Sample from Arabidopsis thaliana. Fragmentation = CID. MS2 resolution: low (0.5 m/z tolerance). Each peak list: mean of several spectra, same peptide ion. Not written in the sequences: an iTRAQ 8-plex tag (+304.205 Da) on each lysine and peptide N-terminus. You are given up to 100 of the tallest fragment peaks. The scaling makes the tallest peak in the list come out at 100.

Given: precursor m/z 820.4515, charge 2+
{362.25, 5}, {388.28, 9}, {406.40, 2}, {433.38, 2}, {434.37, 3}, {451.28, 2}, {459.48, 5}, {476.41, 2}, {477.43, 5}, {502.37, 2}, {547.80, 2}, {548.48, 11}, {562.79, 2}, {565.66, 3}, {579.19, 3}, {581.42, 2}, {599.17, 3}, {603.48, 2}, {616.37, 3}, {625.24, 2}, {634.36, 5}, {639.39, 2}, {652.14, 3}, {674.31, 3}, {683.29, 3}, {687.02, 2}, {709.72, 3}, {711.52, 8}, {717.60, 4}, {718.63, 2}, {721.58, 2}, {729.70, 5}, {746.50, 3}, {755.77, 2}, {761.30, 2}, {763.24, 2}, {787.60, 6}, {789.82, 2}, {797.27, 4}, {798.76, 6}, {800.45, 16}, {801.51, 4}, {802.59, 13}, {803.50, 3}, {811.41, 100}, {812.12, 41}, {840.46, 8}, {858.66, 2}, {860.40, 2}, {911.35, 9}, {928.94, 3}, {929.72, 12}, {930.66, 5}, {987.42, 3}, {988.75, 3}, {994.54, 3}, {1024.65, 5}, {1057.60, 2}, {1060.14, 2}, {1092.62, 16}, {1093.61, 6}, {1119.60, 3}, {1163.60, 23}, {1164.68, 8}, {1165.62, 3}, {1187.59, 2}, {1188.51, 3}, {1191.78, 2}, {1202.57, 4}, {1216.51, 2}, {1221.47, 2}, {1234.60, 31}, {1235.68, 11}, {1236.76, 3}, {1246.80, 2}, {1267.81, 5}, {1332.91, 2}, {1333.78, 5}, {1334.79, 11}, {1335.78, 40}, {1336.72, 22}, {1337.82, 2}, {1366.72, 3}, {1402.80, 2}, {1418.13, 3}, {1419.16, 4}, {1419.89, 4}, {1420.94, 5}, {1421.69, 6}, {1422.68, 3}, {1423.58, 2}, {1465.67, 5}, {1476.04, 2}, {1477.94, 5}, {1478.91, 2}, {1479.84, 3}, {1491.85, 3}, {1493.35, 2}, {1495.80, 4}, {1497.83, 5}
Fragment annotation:
prec-H2O++: 811.41
y11: 1234.60
y10: 1163.60
y7: 800.45
y9: 1092.62
y8: 929.72
b3: 548.48
y11 13C: 1235.68
b6: 911.35
b5: 840.46
y10 13C: 1164.68
y9 13C: 1093.61
y8 13C: 930.66
b7: 1024.65
b9: 1267.81
b2: 477.43
b11: 1465.67
y7 13C: 801.51
b10: 1366.72
y5: 616.37
y4: 502.37
Leading candidate: TAAYEALNEVVR
Match confidence: 0.99
Mods: only the fixed ones
Chemical formula: C65[13C]7H118N19[15N]O23
Calculated monoisotopic mass: 1638.8884 Da
Share of listed intensity explained: 45%
Protein match: Importin subunit beta-1 (KPNB1, Q9FJD4)
Protein positions: 524-535